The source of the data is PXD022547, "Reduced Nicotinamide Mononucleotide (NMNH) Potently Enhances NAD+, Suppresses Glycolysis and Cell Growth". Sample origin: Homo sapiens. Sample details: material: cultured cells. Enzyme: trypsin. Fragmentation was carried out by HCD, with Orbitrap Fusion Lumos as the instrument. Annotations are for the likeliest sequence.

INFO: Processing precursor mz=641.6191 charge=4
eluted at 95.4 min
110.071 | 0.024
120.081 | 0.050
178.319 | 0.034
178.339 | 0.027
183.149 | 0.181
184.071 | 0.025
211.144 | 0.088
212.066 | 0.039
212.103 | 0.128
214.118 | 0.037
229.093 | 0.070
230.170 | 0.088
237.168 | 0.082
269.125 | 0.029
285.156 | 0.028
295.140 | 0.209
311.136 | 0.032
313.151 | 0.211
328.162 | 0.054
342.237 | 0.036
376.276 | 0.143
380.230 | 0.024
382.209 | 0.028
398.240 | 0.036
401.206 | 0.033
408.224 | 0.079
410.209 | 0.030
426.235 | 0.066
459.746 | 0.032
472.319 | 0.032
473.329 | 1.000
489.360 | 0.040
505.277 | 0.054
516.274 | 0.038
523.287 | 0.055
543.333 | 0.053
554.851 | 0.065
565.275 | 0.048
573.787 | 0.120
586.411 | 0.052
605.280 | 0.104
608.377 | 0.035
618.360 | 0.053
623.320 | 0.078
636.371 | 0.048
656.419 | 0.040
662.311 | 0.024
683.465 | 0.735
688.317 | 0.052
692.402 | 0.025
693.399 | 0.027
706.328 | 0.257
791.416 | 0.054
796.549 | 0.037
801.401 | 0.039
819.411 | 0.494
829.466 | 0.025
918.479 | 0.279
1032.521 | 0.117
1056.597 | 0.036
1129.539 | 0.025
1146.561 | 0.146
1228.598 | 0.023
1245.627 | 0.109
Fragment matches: y1 = 376.276 | y2 = 473.329 | y2 2+ = 237.168 | y3 = 586.411 | y4 = 683.465 | y4 2+ = 342.237 | y5 = 796.549 | y8 2+ = 554.851 | b3 = 605.280 | b4 = 706.328 | b5 = 819.411 | b6 = 918.479 | b7 = 1032.521 | b8 = 1146.561 | b9 = 1245.627 | b4-H2O = 688.317 | b5-H2O = 801.401 | b8-NH3 = 1129.539 | b9-NH3 = 1228.598 | a5 = 791.416 | internal-PL-CO = 183.149 | internal-PL = 211.144 | internal-PN = 212.103 | internal-VN = 214.118 | internal-NN = 229.093 | internal-PNT-H2O = 295.140 | internal-PNT = 313.151 | internal-VNN = 328.162 | internal-LPNT = 426.235 | internal-PLPNT = 523.287 | internal-PLPNTL = 636.371 | intact tag = 230.170
Candidate peptides:
  [+229.1629]-MEDTLVNNVPLPNTLPLPK[+229.1629]	99%
Modifications: a TMT 6/10/11-plex tag on the N-terminus and a TMT 6/10/11-plex tag on K19
Molecular formula: C110[13C]8H197N25[15N]2O33S
Calculated monoisotopic mass: 2562.4497 Da
Mass error: -0.9 ppm
Share of listed intensity explained: 80%
Cleavages seen: 13 of 18
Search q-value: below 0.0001
From protein: Protein PRRC2C (PRRC2C, Q9Y520)
Position in protein: 2208-2226
Species: Homo sapiens
Precursor neutral mass: 2562.447 Da
Order taken from the database: M1-D3, P10-L11, P12-T14